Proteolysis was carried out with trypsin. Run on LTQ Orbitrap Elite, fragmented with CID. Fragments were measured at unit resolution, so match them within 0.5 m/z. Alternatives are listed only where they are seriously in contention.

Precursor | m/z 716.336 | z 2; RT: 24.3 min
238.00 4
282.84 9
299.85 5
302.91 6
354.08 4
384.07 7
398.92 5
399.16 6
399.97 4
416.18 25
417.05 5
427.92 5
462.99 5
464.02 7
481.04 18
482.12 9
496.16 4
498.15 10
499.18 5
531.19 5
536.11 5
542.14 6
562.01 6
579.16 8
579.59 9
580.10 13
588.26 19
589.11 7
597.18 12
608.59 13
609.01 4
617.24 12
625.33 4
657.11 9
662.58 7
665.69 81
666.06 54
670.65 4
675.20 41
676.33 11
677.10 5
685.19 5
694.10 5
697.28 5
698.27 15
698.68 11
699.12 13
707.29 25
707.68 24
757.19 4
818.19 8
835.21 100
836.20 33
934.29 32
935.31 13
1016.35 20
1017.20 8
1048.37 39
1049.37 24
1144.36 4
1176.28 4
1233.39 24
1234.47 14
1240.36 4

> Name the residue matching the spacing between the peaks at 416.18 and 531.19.
The two peaks differ by 115.01; this matches aspartate (D), residue mass 115.03.

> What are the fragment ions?
* 416.18 = y(3)
* 531.19 = y(4)
* 588.26 = y(5)
* 675.20 = y(6)
* 835.21 = y(7)
* 934.29 = y(8)
* 1048.37 = y(9)
* 1233.39 = y(11)
* 617.24 = y(11)²⁺
* 665.69 = y(12)²⁺
* 384.07 = b(4)
* 498.15 = b(5)
* 597.18 = b(6)
* 757.19 = b(7)
* 1016.35 = b(10)
* 1144.36 = b(11)
* 399.16 = y(3)-NH3
* 818.19 = y(7)-NH3
* 238.00 = b(3)-H2O
* 481.04 = b(5)-NH3
* 579.16 = b(6)-H2O
* 1240.36 = b(12)-NH3
* 707.29 = p-H2O²⁺
* 417.05 = y(3)+i
* 589.11 = y(5)+i
* 676.33 = y(6)+i
* 836.20 = y(7)+i
* 935.31 = y(8)+i
* 1017.20 = b(10)+i
* 1049.37 = y(9)+i
* 1234.47 = y(11)+i

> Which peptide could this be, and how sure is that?
1. TPGQNVC[Carbamidomethyl]SGDQIR (99%)

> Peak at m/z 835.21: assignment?
m/z 835.21 is labelled y(7), which refers to the last 7 residues (CSGDQIR), charge 1+.

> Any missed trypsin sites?
None were missed.